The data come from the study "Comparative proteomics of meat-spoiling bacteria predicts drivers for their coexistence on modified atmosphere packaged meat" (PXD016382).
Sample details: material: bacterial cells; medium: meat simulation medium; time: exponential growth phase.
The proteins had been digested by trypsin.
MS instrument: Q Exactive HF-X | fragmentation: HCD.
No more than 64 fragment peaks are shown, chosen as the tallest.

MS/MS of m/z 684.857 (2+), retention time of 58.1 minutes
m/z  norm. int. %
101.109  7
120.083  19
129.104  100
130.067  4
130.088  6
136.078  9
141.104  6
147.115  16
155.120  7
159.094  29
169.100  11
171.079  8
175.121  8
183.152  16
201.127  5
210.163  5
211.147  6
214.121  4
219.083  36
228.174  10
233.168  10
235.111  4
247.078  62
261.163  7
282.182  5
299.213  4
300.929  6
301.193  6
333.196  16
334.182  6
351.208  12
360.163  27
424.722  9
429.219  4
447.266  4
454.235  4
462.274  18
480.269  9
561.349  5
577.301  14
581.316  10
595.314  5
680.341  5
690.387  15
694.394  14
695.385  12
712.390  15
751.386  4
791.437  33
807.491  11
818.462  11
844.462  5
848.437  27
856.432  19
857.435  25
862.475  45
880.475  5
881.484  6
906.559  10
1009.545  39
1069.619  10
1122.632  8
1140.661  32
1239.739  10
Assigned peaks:
* 175.12 = y1
* 462.27 = y4
* 577.30 = y5
* 690.39 = y6
* 791.44 = y7
* 862.48 = y8
* 1009.55 = y9
* 1122.63 = y10
* 247.08 = b2
* 360.16 = b3
* 844.46 = y8-H2O
* 219.08 = a2
* 120.08 = imm. F
Potential peptides:
#1 DMLFATLDTSVR, probability 99%
PTMs: none
Chemical formula: C59H97N15O20S
Theoretical neutral mass: 1367.6755 Da
Share of listed intensity explained: 36%
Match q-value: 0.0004
Order taken from the database: D1-M2, T9-V11
Probably co-isolated: KVAYVILTFWK/2 at m/z 684.42, with y1 147.12, b2 228.17, b3 299.21, y2 333.20, y3 480.27, b5 561.35, y4 581.32, y6 807.49, y7 906.56, y8 1069.62, y9 1140.66